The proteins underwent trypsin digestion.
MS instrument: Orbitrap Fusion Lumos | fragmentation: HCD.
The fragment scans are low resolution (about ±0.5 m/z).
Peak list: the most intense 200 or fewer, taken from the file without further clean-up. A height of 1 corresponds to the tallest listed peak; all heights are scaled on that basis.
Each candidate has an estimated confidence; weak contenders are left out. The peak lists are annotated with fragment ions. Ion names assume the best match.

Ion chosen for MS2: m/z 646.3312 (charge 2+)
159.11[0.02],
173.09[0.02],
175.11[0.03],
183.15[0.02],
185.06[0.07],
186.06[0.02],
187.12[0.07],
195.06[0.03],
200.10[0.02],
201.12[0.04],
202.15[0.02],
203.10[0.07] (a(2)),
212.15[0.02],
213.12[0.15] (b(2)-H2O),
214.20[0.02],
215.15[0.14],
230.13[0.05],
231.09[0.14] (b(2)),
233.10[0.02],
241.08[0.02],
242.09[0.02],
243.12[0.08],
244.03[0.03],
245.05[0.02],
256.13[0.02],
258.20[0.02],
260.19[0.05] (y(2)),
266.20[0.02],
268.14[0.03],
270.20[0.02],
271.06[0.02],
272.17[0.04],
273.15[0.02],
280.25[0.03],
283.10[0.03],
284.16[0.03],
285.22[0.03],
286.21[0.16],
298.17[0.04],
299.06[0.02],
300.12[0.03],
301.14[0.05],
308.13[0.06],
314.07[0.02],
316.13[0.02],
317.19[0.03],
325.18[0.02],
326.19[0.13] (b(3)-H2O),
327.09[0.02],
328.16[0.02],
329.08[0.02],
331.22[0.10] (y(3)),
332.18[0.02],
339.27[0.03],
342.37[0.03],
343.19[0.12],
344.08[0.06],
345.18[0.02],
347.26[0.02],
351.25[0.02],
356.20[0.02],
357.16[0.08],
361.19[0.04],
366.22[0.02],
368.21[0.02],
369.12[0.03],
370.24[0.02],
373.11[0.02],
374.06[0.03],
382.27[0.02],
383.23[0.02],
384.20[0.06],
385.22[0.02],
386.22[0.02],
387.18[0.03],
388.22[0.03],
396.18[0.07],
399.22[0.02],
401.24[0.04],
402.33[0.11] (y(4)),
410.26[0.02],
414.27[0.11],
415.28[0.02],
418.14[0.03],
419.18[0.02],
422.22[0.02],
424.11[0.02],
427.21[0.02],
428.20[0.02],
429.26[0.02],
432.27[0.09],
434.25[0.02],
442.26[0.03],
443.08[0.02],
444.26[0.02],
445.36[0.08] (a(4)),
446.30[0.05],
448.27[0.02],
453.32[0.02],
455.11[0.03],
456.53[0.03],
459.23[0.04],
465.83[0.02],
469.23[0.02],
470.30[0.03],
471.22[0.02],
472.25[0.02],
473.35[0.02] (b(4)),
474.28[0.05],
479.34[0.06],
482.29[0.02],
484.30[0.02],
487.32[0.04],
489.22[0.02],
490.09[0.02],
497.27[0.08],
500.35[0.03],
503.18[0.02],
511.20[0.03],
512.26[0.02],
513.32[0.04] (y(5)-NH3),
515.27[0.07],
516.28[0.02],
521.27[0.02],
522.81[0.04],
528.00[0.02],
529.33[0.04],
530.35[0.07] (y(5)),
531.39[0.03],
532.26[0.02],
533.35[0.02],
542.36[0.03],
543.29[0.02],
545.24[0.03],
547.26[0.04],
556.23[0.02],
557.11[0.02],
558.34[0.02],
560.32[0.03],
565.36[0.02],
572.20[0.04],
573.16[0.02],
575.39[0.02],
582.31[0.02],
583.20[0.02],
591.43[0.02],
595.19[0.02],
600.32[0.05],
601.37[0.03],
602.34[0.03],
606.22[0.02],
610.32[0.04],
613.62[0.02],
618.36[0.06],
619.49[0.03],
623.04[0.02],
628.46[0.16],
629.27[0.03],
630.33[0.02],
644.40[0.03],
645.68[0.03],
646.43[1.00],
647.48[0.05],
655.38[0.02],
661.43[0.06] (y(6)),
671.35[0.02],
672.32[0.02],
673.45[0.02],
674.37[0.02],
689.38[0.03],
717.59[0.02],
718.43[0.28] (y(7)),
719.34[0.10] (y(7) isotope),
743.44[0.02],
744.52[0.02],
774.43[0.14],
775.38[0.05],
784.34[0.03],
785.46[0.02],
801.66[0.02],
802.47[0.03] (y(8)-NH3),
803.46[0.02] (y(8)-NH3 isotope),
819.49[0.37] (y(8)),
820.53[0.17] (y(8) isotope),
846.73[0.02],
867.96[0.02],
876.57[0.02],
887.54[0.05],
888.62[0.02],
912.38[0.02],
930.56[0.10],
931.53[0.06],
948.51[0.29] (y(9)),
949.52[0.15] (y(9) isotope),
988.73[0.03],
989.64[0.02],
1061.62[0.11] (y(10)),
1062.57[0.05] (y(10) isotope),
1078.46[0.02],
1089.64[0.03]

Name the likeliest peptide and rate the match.
ETIETGMQAALK (99%)

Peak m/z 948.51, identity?
The annotation at m/z 948.51 is y(9), which stands for the last 9 residues (ETGMQAALK), charge 1+.

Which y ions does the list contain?
y2, y3, y4, y5, y6, y7, y8, y9 and y10.